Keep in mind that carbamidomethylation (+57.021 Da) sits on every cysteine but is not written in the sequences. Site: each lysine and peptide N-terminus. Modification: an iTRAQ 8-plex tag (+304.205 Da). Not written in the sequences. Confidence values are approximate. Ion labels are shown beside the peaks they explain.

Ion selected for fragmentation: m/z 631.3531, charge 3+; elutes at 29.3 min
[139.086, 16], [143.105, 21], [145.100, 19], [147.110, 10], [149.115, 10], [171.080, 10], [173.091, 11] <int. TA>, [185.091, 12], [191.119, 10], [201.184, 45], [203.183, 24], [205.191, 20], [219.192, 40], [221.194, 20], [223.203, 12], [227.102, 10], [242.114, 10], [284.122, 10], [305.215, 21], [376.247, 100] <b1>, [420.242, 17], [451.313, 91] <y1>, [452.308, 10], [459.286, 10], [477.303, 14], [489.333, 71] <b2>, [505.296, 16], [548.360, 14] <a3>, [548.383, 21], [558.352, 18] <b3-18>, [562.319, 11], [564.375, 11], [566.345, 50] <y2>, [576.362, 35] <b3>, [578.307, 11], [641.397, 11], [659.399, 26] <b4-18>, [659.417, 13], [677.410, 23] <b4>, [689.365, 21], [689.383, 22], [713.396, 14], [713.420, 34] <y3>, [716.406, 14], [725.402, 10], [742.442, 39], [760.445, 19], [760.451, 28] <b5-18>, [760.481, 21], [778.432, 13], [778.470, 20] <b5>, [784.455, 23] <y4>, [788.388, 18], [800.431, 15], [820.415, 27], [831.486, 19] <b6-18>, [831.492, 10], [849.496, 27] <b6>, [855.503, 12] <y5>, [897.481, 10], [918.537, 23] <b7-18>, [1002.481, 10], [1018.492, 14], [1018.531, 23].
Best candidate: ALSTTASTAAFDK - 99%
PTMs: only the fixed ones | Explained intensity: 45% | Bonds covered: 11 of 12 | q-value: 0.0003 | From protein: Tr-type G domain-containing protein (EEFSEC, A0ABI7X2B9) | Precursor neutral mass: 1891.037 Da

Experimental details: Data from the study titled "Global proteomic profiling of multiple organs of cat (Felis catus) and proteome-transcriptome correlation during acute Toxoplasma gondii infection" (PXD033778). Source organism: Felis catus. The sample: time: 7 days post-infection. Digestion protease: trypsin. Mass spectrometer: TripleTOF 5600.